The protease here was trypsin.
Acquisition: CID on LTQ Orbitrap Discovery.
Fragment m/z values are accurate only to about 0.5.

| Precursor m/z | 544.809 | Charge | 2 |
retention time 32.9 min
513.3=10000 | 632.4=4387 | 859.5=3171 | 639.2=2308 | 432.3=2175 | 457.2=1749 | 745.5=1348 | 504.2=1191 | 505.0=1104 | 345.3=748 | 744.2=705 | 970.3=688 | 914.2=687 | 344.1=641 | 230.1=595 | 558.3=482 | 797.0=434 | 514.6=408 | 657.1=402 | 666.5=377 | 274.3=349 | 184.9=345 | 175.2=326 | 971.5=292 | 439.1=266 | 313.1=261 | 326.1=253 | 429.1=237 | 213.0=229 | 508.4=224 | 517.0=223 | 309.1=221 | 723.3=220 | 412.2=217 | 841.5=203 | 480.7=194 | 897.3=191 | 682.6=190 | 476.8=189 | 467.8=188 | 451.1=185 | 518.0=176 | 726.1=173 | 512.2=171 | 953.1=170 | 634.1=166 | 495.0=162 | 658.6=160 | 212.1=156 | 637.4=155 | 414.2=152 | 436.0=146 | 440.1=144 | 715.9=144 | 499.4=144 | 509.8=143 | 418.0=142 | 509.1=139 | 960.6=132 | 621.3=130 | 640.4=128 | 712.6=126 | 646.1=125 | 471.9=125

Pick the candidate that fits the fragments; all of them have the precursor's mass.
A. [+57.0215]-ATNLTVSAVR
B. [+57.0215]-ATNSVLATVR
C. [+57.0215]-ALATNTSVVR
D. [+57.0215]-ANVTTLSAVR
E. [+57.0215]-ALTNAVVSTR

A
Ion matches (b and y): 16 for A, 10 for B, 8 for C, 10 for D and 7 for E.

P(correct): 0.85
Marked peaks: 175.2 -> y1, 274.3 -> y2, 345.3 -> y3, 432.3 -> y4, 632.4 -> y6, 745.5 -> y7, 859.5 -> y8, 230.1 -> b2, 344.1 -> b3, 457.2 -> b4, 558.3 -> b5, 744.2 -> b7, 513.3 -> y5-H2O, 841.5 -> y8-H2O, 326.1 -> b3-H2O, 639.2 -> b6-H2O, 429.1 -> a4